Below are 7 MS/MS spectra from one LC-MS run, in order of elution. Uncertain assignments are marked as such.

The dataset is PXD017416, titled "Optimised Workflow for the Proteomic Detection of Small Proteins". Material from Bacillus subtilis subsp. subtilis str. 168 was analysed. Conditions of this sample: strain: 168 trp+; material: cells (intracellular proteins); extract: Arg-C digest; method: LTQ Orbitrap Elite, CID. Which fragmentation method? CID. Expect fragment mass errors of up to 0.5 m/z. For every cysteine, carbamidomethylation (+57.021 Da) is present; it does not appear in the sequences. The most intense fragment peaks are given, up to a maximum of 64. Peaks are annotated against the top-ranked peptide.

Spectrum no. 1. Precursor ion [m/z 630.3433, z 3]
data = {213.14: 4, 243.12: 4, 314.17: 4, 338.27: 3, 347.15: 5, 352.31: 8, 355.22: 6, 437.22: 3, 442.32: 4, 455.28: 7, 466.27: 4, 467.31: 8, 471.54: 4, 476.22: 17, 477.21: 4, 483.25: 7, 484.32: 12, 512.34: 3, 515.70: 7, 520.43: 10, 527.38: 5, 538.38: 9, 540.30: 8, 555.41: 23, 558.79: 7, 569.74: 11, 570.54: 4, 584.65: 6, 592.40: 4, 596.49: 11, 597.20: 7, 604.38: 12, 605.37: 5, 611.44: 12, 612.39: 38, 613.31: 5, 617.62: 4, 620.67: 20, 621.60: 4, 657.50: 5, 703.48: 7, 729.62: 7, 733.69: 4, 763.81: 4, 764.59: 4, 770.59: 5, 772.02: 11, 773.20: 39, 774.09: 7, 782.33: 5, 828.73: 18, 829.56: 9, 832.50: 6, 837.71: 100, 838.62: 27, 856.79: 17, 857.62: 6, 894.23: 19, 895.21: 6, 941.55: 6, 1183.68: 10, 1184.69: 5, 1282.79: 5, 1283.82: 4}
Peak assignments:
y3	347.15
y4	476.22
y5	604.38
y6	703.48
y6²⁺	352.31
y7	832.50
y13²⁺	729.62
y14²⁺	773.20
y15²⁺	837.71
y16²⁺	894.23
y16³⁺	596.49
b2	213.14
b9	941.55
b9²⁺	471.54
b11	1183.68
b11²⁺	592.40
b12	1282.79
b14²⁺	770.59
b16²⁺	856.79
y15-H2O²⁺	828.73
a3	314.17
y4+i	477.21
y5+i	605.37
b11+i	1184.69
b12+i	1283.82
Top candidate: VLESGERVALEVKEGDR at M+3 (0.99)
Molecular formula: C79H136N24O29

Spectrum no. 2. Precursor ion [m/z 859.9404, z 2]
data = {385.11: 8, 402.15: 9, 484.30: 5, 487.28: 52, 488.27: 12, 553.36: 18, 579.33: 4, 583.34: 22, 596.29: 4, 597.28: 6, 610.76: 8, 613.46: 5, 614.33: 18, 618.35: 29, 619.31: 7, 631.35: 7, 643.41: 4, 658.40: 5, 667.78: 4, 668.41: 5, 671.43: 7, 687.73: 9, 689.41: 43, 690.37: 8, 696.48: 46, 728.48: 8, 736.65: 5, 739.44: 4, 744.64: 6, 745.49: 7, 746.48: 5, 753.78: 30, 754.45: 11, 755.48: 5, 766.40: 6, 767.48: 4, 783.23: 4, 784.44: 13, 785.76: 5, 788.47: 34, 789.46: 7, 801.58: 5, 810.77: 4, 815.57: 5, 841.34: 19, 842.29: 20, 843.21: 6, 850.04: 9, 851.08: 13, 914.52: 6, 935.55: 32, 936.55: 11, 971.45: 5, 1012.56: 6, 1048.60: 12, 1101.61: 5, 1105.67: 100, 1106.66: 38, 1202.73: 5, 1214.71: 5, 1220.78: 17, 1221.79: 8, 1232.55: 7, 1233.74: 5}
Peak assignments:
y4	487.28
y5	618.35
y6	689.41
y7	788.47
y8	935.55
y9	1048.60
y10	1105.67
y10²⁺	553.36
y11	1220.78
y13²⁺	696.48
y14²⁺	753.78
b4	385.11
b6	614.33
b8	784.44
b11	1101.61
b12	1232.55
y11-H2O	1202.73
b6-H2O	596.29
b6-NH3	597.28
b8-H2O	766.40
b9-NH3	914.52
b10-H2O	1012.56
b12-H2O	1214.71
a7	643.41
prec-H2O²⁺	851.08
y4+i	488.27
y5+i	619.31
y6+i	690.37
y7+i	789.46
y8+i	936.55
y10+i	1106.66
y11+i	1221.79
b12+i	1233.74
Top candidate: VIDGNN(deam)GLFVAMPSKR (0.99)
Molecular formula: C75H123N21O23S

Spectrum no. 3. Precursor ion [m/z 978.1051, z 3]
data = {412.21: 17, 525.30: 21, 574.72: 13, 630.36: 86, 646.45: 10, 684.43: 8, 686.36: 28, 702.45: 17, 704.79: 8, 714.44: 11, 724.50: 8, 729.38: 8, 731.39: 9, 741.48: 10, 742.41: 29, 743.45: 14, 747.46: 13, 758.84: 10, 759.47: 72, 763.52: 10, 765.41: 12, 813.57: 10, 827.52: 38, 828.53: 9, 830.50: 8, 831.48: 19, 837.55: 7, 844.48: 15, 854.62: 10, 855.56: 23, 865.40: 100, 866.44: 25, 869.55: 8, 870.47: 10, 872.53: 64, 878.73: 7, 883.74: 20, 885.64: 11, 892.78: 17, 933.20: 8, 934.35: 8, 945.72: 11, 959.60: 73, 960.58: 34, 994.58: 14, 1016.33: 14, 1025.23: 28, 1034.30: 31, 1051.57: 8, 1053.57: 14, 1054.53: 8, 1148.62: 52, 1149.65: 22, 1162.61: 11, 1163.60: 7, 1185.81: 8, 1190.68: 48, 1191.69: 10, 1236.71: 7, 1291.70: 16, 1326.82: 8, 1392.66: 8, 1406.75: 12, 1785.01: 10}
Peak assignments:
y7	865.40
y9	1051.57
y10	1148.62
y10²⁺	574.72
y12	1392.66
y15²⁺	885.64
b10	1326.82
b11²⁺	714.44
b14²⁺	892.78
b17²⁺	1034.30
y7+i	866.44
y10+i	1149.65
Top candidate: TIN(deam)KYSYEYYTLDEPSVPDAEYDR (0.85)
Molecular formula: C132H186N28O48

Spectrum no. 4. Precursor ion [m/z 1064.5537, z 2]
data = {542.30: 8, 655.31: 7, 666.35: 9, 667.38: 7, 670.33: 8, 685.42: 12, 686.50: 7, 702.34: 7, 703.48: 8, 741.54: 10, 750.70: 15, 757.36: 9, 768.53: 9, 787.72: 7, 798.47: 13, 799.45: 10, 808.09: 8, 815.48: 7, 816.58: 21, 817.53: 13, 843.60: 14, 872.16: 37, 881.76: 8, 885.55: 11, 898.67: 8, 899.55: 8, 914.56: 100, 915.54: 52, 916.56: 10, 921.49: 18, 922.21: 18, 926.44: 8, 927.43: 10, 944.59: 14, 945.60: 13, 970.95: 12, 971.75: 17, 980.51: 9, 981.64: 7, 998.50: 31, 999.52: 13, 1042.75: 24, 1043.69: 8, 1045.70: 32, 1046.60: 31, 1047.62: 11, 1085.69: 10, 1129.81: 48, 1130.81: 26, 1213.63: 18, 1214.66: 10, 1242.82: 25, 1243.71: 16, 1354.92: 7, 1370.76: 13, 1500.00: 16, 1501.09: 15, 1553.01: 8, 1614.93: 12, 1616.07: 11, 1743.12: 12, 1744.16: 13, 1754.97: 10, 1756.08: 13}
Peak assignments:
y8	914.56
y9	1042.75
y10	1129.81
y11	1242.82
y12	1370.76
y13	1500.00
y13²⁺	750.70
y14	1614.93
y14²⁺	808.09
y15²⁺	843.60
y16	1743.12
y16²⁺	872.16
y17²⁺	921.49
b8	757.36
b9	885.55
b10	998.50
b11	1085.69
b12	1213.63
b15	1553.01
b17	1754.97
y6-H2O	670.33
b10-H2O	980.51
y8+i	915.54
b10+i	999.52
y9+i	1043.69
y10+i	1130.81
b12+i	1214.66
y11+i	1243.71
y13+i	1501.09
y14+i	1616.07
y16+i	1744.16
b17+i	1756.08
Top candidate: GEVVGADEQISKPEISDLIK at M+1 (0.99)
Molecular formula: C92H155N23O34

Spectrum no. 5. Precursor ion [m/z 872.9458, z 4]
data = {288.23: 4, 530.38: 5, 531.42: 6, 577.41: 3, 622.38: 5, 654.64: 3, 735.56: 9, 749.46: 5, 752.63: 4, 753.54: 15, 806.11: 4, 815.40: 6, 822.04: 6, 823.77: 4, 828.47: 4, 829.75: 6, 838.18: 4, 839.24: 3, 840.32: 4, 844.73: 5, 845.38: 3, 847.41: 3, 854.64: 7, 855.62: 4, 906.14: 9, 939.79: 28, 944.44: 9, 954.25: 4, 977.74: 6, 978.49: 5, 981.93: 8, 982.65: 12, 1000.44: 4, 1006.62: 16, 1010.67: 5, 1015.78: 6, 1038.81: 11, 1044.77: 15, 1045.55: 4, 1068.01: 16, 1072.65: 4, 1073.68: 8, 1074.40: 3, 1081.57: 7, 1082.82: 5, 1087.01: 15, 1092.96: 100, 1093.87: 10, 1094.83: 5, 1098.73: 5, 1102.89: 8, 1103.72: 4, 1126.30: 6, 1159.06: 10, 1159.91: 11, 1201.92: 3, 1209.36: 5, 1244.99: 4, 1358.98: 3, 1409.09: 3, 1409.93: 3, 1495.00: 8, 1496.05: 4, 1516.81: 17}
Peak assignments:
y2	288.23
y5	577.41
y7	749.46
y20³⁺	735.56
y21²⁺	1159.06
y25³⁺	906.14
y26³⁺	939.79
y28³⁺	1006.62
y29³⁺	1044.77
y30³⁺	1073.68
y31³⁺	1092.96
b11	1072.65
y19²⁺ or y29-H2O³⁺	1038.81
Top candidate: LVGSDSLTDLAVLQISDDHVTKVANFGDSSDLR at M+1 (0.85); or LVGSDSLTDLAVLQ(deam)ISDDHVTKVANFGDSSDLR (0.10)
The 1 Da shift has two readings: isotope or deamidation.
Molecular formula: C149H243N41O55

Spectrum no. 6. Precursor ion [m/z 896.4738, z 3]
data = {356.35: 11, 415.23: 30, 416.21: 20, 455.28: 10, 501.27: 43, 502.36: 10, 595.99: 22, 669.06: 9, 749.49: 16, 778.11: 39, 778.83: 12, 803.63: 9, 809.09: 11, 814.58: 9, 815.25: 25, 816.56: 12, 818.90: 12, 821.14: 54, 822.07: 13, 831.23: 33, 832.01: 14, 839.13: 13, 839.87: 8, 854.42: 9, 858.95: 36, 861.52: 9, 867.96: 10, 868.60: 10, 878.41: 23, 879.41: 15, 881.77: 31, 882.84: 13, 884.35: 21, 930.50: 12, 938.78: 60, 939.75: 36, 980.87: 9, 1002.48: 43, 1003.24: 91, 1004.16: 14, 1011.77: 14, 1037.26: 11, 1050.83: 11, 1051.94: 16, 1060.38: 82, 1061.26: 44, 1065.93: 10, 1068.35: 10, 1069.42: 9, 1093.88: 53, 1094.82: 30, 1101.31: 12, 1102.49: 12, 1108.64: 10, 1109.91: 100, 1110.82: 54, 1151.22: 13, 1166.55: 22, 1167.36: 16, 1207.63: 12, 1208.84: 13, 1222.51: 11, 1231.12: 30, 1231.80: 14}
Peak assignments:
y4	501.27
y7	816.56
y10²⁺	595.99
y14²⁺	831.23
y15²⁺	881.77
y16²⁺	938.78
y17²⁺	1003.24
y18²⁺	1060.38
y19²⁺	1109.91
y20²⁺	1166.55
y20³⁺	778.11
y21²⁺	1231.12
y21³⁺	821.14
b3	356.35
b13²⁺	749.49
b19²⁺	1093.88
b20²⁺	1151.22
y9-NH3	1102.49
b15²⁺ or y22³⁺	858.95
y4+i	502.36
Top candidate: ILEIVDKN(deam)TPMLEAFREADNVLR (0.75)

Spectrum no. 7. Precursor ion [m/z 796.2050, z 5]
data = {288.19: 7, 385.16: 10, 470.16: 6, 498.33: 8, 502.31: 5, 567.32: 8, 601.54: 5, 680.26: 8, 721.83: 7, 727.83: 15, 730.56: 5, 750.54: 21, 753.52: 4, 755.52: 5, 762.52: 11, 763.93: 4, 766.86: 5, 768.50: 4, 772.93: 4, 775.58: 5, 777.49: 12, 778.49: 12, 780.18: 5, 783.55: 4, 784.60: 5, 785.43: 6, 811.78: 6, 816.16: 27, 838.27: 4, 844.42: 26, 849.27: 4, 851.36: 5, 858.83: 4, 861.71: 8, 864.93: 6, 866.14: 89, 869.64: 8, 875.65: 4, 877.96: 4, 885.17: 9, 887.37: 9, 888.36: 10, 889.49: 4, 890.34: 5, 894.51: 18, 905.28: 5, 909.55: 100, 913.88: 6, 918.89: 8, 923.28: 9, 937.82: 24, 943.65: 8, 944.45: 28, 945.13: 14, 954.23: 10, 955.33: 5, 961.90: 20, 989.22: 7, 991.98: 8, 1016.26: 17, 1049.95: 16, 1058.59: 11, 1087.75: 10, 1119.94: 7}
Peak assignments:
y15²⁺	844.42
y27³⁺	954.23
b10	944.45
b23²⁺	1087.75
b5-NH3	470.16
Top candidate: DQSGVISGSIDGNAEMLGGRAASDYALTENIPVPPKFAK at M+1 (0.65); or DQSGVISGSIDGN(deam)AEMLGGRAASDYALTENIPVPPKFAK (0.10); or EHHKTYHSANIKTATGSLLIEGPVSPEDLAGYEFHK (0.05)